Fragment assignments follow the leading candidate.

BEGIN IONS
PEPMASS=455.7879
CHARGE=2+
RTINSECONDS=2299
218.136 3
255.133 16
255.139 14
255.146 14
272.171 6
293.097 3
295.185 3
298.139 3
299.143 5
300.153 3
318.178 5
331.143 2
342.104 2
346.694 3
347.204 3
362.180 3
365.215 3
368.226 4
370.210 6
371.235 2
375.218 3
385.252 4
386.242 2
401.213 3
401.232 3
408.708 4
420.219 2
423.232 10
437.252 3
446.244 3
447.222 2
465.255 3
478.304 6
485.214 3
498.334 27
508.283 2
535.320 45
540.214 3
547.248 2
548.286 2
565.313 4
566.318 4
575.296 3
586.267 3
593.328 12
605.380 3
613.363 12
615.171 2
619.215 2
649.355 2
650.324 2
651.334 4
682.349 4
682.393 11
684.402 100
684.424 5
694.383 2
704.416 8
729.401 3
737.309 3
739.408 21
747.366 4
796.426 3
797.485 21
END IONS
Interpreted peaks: y2+ +PR = 272.171 | y3+ +I = 385.252 | y4+ +L = 498.334 | y5+ +D = 613.363 | y6+ +A = 684.402 | y7+ +I = 797.485 | y2-NH3+ = 255.146 | y3-NH3+ = 368.226 | internal-IAD = 300.153
Hits:
- IIADLIPR | 99%
PTMs: none
Formula: C42H75N11O11
Theoretical neutral mass: 909.5648 Da
Bond coverage: 6 of 7
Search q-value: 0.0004
Protein: pyridoxal kinase (CCNA_00256, A0A0H3C5I0)
Location: 138-145
Protein's organism: Caulobacter vibrioides
Specificity: one end was not made by the enzyme

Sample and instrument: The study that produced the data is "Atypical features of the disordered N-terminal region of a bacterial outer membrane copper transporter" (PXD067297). Origin (species): Caulobacter vibrioides NA1000. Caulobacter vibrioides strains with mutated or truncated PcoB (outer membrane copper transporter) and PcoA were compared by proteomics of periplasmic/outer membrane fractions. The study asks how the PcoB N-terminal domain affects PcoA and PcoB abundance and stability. Digestion enzyme: trypsin. These spectra were measured on timsTOF Pro.